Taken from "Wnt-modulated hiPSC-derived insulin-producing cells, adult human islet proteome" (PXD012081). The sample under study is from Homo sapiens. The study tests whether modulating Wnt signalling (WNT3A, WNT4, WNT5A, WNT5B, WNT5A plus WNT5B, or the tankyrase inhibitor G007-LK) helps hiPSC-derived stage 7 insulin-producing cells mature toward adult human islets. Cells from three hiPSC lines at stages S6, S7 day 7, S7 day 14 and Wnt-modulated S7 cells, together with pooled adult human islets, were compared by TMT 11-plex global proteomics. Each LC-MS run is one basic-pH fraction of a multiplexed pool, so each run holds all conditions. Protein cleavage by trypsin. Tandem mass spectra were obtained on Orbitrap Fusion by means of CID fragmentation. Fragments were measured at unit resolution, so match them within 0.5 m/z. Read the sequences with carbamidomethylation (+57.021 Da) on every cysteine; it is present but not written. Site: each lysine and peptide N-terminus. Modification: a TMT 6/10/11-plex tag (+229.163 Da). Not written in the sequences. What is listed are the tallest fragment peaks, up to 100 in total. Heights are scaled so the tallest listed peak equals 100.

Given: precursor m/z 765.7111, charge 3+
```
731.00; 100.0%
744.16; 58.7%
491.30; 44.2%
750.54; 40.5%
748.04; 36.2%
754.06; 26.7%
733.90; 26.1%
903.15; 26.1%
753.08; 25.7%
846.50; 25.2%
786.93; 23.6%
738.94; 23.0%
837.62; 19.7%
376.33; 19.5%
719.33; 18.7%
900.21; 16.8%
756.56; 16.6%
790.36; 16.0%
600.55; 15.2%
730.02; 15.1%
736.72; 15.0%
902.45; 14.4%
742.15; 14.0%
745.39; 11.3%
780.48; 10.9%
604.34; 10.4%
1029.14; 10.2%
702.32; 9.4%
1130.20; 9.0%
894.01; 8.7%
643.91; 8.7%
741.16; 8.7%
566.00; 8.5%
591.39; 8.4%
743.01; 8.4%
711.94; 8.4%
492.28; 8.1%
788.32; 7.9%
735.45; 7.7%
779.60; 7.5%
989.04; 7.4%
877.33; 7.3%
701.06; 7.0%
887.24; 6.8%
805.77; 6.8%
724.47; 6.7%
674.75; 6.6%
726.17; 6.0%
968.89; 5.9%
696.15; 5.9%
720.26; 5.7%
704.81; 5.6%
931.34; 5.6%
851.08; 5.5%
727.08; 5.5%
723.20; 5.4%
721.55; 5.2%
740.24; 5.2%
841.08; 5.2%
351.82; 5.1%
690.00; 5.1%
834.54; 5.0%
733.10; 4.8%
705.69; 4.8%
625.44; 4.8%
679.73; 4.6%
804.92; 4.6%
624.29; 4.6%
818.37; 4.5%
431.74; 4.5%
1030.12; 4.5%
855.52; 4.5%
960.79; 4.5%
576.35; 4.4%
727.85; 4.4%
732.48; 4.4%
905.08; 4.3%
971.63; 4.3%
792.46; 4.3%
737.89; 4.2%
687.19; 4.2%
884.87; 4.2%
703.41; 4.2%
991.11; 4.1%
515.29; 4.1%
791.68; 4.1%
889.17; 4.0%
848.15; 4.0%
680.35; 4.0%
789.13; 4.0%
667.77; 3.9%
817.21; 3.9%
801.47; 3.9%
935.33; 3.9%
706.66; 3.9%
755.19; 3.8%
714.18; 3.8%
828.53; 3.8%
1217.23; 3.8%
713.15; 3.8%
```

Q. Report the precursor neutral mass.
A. Neutral mass: 2294.111 Da; formula: (m/z − 1.00728) × 3.

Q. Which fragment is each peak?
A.
376.33	y1
491.30	y2
604.34	y3
719.33	y4
790.36	y5
877.33	y6
624.29	b3
900.21	b5
846.50	b13²⁺
903.15	b14²⁺
702.32	y4-NH3
643.91	b9-H2O²⁺
744.16	b11-H2O²⁺
894.01	b14-H2O²⁺
492.28	y2+i
703.41	y4-NH3+i
720.26	y4+i

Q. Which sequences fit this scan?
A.
* CYAYIETSSNSADIDK [near certain, 99%]

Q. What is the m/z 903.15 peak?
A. Ion: b14²⁺. m/z: 903.15. Corresponds to the first 14 residues (CYAYIETSSNSADI), charge 2+.

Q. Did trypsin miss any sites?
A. Count: 0.

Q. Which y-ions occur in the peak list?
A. y1, y2, y3, y4, y5 and y6.

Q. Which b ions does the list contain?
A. b3, b5, b13 and b14.